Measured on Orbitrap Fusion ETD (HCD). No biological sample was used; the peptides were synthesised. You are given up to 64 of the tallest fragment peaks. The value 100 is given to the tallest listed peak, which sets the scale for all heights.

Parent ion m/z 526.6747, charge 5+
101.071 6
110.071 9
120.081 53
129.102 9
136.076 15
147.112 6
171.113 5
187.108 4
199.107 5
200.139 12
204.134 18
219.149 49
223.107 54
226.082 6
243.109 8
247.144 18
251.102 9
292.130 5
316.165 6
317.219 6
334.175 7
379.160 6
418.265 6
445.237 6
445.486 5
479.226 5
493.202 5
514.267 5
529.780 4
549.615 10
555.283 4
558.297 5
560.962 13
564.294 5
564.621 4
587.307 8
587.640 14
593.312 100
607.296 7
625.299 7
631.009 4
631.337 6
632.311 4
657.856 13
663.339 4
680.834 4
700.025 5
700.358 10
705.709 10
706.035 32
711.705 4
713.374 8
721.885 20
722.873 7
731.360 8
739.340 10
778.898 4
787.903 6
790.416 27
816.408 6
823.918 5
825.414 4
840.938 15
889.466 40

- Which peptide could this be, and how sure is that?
  FVSYQNIPTHQAQAWRHFTIGK, probability 99%

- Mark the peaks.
  593.31 (y15+++), 223.11 (int(SY-CO)), 120.08 (Imm-F), 219.15 (a2), 889.47 (y15++), 790.42 (y13++), 721.89 (y12++), 204.13 (y2), 247.14 (b2), 136.08 (Imm-Y), 840.94 (y14++), 657.86 (y11++), 560.96 (y14+++), 739.34 (b6), 251.10 (int(SY)), 129.10 (y1-H2O), 110.07 (Imm-H), 243.11 (int(QN)), 713.37 (y12-NH3++), 334.18 (b3), 625.30 (b5), 147.11 (y1), 101.07 (Imm-Q), 631.34 (y16+++ isotope), 379.16 (int(SYQ)), 418.27 (y4), 317.22 (y3), 316.17 (b3-H2O), 292.13 (int(YQ)), 493.20 (int(SYQN)), 479.23 (b4-H2O), 171.11 (int(IG)), 199.11 (int(PT)), 631.01 (y16+++), 187.11 (y2-NH3), 711.71 (y18+++)

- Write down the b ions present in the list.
  b2, b3, b5 and b6.

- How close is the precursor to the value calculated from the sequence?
  The mass error is +0.8 ppm, as the calculated m/z is 526.6743.

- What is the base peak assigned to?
  Ion: y15+++. m/z: 593.312. Corresponds to the last 15 residues (PTHQAQAWRHFTIGK), charge 3+.